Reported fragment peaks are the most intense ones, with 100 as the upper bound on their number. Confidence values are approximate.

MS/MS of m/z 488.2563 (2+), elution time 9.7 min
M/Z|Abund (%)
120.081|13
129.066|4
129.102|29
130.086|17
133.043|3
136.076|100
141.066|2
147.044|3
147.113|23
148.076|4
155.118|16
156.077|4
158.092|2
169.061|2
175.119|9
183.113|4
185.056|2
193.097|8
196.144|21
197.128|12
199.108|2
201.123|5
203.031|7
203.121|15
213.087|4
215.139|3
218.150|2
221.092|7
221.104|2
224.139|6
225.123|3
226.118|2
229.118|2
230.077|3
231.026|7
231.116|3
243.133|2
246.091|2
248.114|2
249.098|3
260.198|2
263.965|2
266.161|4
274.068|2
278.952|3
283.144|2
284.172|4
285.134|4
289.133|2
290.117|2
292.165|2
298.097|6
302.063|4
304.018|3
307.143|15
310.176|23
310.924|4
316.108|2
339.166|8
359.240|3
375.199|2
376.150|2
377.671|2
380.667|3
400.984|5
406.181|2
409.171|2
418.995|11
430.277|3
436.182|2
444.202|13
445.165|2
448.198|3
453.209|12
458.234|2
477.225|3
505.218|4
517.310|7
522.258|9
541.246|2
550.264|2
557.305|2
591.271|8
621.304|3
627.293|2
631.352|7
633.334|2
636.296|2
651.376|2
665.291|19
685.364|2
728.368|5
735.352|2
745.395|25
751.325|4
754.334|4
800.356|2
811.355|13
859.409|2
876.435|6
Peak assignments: 175.119 (y1 +R); 359.240 (y3 +AL); 430.277 (y4 +A); 517.310 (y5 +S); 631.352 (y6 +N); 745.395 (y7 +N); 876.435 (y8 +M); 231.116 (b2 +VM); 158.092 (y1-NH3); 728.368 (y7-NH3); 859.409 (y8-NH3); 203.121 (a2)
Proposed sequence: VMNNSAALR [strong]
Monoisotopic mass: 974.4967 Da; Error: +1.3 ppm; Share of listed intensity explained: 13%; Bond coverage: 7 of 8; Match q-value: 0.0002; Source protein: Zona pellucida sperm-binding protein 2 (ZP2, Q05996); Protein positions: 120-128; Species: Homo sapiens; Precursor neutral mass: 974.498 Da

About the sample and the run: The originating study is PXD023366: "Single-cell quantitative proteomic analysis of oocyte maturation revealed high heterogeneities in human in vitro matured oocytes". Species sampled: Homo sapiens. For digestion, trypsin was used. Instrument: Q Exactive HF, HCD.